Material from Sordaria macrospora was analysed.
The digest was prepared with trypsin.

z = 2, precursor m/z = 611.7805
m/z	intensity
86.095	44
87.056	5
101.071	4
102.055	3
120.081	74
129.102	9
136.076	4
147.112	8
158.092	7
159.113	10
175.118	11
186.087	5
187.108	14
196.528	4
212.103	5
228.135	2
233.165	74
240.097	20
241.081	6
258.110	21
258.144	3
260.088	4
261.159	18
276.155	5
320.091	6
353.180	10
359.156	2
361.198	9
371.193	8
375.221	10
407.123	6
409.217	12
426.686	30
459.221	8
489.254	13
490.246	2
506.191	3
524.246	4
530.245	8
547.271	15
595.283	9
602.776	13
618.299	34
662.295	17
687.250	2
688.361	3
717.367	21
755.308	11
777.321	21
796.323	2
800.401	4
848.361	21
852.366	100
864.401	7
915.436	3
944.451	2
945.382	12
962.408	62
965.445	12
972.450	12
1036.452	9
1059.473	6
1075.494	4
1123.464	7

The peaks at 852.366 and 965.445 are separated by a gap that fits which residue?
Taking the difference yields 113.079, in agreement with leucine or isoleucine (L/I), residue mass 113.084.

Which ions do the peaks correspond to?
- 175.118: y1
- 409.217: y3
- 524.246: y4
- 595.283: y5
- 755.308: y6
- 852.366: y7
- 426.686: y7 2+
- 965.445: y8
- 258.110: b2
- 371.193: b3
- 158.092: y1-NH3
- 240.097: b2-H2O
- 241.081: b2-NH3
- 353.180: b3-H2O
- 796.323: b7-H2O
- 101.071: a1
- 602.776: precursor-H2O 2+
- 86.095: imm(L/I)
- 102.055: imm(E)
- 136.076: imm(Y)

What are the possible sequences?
QEIPC[Carbamidomethyl]ADYAR - very high, 99%

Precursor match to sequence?
Calculated m/z 611.7797 implies an error of +1.3 ppm.

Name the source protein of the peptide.
Elongator complex protein 1 (SMACR_06237, A0A8S8ZUJ7), residues 367 to 376.

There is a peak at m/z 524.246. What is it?
That's y4 at m/z 524.246, in other words the last 4 residues (DYAR), charge 1+.